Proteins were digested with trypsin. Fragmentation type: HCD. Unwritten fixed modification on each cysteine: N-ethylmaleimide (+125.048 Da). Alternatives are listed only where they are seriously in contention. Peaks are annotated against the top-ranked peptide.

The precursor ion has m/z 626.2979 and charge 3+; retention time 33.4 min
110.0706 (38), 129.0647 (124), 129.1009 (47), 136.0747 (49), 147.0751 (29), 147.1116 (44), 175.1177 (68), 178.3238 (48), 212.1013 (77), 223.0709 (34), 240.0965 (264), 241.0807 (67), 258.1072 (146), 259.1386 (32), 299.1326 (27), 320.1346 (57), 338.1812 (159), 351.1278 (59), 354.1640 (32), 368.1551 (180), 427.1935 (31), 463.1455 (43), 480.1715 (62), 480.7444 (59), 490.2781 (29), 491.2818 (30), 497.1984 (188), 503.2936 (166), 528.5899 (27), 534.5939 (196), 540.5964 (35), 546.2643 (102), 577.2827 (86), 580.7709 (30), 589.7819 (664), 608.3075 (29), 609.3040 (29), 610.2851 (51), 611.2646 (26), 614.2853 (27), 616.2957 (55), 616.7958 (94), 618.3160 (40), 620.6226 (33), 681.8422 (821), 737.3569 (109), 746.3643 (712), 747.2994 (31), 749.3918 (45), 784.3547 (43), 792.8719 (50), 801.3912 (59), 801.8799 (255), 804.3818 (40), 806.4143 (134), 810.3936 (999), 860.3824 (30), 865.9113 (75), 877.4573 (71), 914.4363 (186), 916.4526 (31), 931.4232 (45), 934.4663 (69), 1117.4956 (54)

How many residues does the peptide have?
A total of 17 residues.

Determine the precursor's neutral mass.
Computed: 1875.872 Da. Method: (m/z − 1.00728) × 3.

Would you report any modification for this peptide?
The answer is no.

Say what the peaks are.
175.1177 → y1+ +R
503.2936 → y5+
618.3160 → y6+ +D
804.3818 → y8+ +GE
480.7444 → y9++ +R
546.2643 → y10++ +M
589.7819 → y11++ +S
681.8422 → y13++ +LA
746.3643 → y14++ +E
810.3936 → y15++ +Q
540.5964 → y15+++
258.1072 → b2+ +EQ
259.1386 → y2-NH3+
580.7709 → y11-H2O++
616.2957 → y12-H2O++
737.3569 → y14-H2O++
801.3912 → y15-H2O++
801.8799 → y15-NH3++
865.9113 → y16-NH3++
240.0965 → b2-H2O+
241.0807 → b2-NH3+
368.1551 → b3-H2O+
497.1984 → b4-H2O+
610.2851 → b5-H2O+
611.2646 → b5-NH3+
620.6226 → p-NH3+++
129.0647 → internal-GA

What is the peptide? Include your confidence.
EQQELASMRGEDGAVTR
Confidence: very high